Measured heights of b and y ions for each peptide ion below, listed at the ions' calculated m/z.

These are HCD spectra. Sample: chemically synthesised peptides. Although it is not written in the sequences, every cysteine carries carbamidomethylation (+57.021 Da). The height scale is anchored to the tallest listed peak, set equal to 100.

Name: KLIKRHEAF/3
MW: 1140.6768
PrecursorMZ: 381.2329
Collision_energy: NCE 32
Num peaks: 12
166.086 100 y1+
237.123 18 y2+
242.186 6 b2+
388.766 6 b6++
394.214 10 y6++
450.756 22 y7++
453.288 5 b7++
488.806 13 b8++
507.298 54 y8++
659.326 7 y5+
787.421 41 y6+
900.505 8 y7+

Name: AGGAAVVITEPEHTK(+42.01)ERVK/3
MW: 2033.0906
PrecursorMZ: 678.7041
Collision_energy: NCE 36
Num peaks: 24
129.066 13 b2+
147.113 13 y1+
186.087 47 b3+
257.124 50 b4+
328.162 47 b5+
402.282 4 y3+
427.230 18 b6+
470.272 29 y7++
531.325 5 y4+
534.793 7 y8++
583.320 100 y9++
647.841 7 y10++
698.365 46 y11++
701.430 17 y5+
754.907 52 y12++
802.478 25 y6+
804.441 55 y13++
853.975 19 y14++
889.494 8 y15++
939.537 27 y7+
1068.580 6 y8+
1165.632 94 y9+
1294.675 19 y10+
1395.723 27 y11+

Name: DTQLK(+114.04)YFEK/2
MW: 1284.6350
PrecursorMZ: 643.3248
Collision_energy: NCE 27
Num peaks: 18
147.113 25 y1+
217.082 21 b2+
276.155 20 y2+
345.140 37 b3+
414.716 2 y5++
423.224 29 y3+
458.225 16 b4+
471.258 3 y6++
535.287 13 y7++
585.811 14 y8++
586.287 100 y4+
700.362 9 b5+
828.425 83 y5+
863.426 4 b6+
941.509 71 y6+
1010.494 3 b7+
1069.568 24 y7+
1139.537 3 b8+

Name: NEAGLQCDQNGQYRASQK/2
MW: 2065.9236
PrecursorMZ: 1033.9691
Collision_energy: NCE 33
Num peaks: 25
147.113 4 y1+
244.093 72 b2+
275.171 5 y2+
315.130 36 b3+
362.203 16 y3+
372.151 61 b4+
433.241 15 y4+
485.235 30 b5+
589.342 27 y5+
613.294 13 b6+
727.826 19 y12++
752.405 27 y6+
791.855 30 y13++
848.397 24 y14++
876.908 65 y15++
880.464 13 y7+
888.352 18 b8+
912.426 100 y16++
937.485 45 y8+
976.948 15 y17++
1051.528 37 y9+
1179.587 62 y10+
1294.613 33 y11+
1454.644 49 y12+
1582.703 19 y13+

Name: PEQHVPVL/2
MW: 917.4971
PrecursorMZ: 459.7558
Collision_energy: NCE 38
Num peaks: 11
132.102 22 y1+
227.103 14 b2+
231.170 11 y2+
246.614 14 b4++
296.148 20 b5++
328.223 15 y3+
344.674 7 b6++
355.161 50 b3+
492.220 100 b4+
591.289 62 b5+
688.341 4 b6+

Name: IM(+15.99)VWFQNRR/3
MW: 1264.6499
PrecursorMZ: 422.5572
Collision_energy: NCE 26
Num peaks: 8
175.119 3 y1+
261.127 8 b2+
360.195 1 b3+
360.699 5 y5++
453.738 27 y6++
503.272 100 y7++
576.790 57 y8++
720.390 1 y5+

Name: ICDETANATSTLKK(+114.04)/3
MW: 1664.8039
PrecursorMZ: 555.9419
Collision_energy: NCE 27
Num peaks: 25
261.156 14 y1+
274.122 29 b2+
302.195 1 y4++
345.711 6 y5++
389.149 7 b3+
389.251 23 y2+
396.235 8 y6++
431.753 3 y7++
488.775 2 y8++
502.335 21 y3+
518.192 8 b4+
574.817 2 y10++
603.382 36 y4+
619.239 14 b5+
690.276 23 b6+
690.414 100 y5+
696.852 5 y12++
776.867 16 y13++
791.462 58 y6+
804.319 31 b7+
862.499 16 y7+
875.356 14 b8+
976.542 8 y8+
1047.579 3 y9+
1148.627 1 y10+

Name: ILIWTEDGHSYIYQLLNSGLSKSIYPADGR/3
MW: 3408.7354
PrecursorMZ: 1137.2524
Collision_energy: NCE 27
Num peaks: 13
227.175 67 b2+
232.140 100 y2+
340.259 33 b3+
515.257 50 y5+
526.339 17 b4+
678.321 33 y6+
860.422 17 b14++
878.437 50 y8+
1093.564 33 y10+
1129.594 17 y20++
1270.151 17 y23++
1428.716 17 b12+
1442.709 17 y26++